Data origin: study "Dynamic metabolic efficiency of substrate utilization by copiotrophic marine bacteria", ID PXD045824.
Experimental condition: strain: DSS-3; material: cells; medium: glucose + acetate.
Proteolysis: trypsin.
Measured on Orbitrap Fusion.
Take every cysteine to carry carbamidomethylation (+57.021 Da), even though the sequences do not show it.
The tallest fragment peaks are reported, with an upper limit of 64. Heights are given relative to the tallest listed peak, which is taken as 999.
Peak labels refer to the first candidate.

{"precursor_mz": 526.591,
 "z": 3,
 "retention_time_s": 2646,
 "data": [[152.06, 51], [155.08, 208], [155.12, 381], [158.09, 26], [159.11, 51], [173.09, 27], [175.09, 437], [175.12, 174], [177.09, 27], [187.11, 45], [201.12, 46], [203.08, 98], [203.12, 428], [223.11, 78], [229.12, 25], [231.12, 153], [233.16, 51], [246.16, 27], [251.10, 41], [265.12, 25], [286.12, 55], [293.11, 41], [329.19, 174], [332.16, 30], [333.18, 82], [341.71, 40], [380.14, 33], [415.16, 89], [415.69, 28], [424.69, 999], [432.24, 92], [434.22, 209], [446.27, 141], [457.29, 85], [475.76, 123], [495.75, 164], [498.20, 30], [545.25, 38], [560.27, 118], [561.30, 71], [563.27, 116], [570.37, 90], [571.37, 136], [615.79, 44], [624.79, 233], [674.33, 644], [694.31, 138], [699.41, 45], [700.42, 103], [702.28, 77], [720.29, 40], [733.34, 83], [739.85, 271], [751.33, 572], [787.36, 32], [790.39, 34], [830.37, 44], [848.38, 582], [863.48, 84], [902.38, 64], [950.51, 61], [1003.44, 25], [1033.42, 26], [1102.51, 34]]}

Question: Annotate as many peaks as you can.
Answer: 158.09 = y1-NH3; 175.12 = y1; 203.12 = a2; 231.12 = b2; 246.16 = y2; 446.27 = y4; 495.75 = y9^2; 560.27 = y10^2; 561.30 = y5; 615.79 = y11-H2O^2; 624.79 = y11^2; 674.33 = y12^2; 739.85 = y13^2; 1102.51 = y10-NH3

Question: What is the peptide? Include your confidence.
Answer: VMVEETRGDDTVAR, probability 0.99
Probable second peptide in the scan: AMPGMETGEK (2+), giving 203.08 = b2; 333.18 = y3; 434.22 = y4; 563.27 = y5; 694.31 = y6; 751.33 = y7; 848.38 = y8